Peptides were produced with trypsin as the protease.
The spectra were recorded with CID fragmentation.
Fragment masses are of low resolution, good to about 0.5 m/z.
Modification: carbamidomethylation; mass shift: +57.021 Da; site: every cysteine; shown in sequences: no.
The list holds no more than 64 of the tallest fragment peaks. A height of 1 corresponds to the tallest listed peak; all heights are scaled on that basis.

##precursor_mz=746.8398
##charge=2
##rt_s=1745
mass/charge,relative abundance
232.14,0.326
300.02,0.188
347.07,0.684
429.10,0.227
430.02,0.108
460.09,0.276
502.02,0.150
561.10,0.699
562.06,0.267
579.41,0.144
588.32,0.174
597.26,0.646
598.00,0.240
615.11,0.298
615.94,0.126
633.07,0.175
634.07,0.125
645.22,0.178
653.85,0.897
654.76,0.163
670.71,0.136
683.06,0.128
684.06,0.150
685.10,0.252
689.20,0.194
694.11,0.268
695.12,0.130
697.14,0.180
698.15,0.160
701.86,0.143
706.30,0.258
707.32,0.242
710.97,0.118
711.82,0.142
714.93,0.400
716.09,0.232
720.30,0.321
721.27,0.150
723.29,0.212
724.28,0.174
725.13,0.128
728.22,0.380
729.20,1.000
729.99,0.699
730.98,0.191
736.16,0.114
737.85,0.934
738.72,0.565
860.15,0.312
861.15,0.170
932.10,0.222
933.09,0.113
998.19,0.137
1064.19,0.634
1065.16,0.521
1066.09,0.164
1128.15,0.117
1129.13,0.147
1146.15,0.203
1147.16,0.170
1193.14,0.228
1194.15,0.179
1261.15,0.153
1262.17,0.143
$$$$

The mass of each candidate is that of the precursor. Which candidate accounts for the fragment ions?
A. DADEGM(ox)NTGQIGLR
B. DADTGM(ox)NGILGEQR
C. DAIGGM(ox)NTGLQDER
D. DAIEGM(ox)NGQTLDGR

DAIEGM(ox)NGQTLDGR, choice D. Number of matched b and y ions: 3 for A, 5 for B, 7 for C and 16 for D.

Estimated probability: 0.99
Marked peaks: 232.14 y2, 347.07 y3, 460.09 y4, 561.10 y5, 689.20 y6, 860.15 y8, 1064.19 y10, 1193.14 y11, 597.26 y11 2+, 653.85 y12 2+, 300.02 b3, 429.10 b4, 633.07 b6, 932.10 b9, 1146.15 b11, 615.11 b6-H2O, 729.20 b7-H2O or y7-NH3, 737.85 precursor-H2O 2+, 562.06 y5 isotope, 615.94 b6-H2O isotope, 861.15 y8 isotope, 933.09 b9 isotope, 1065.16 y10 isotope, 1147.16 b11 isotope, 1194.15 y11 isotope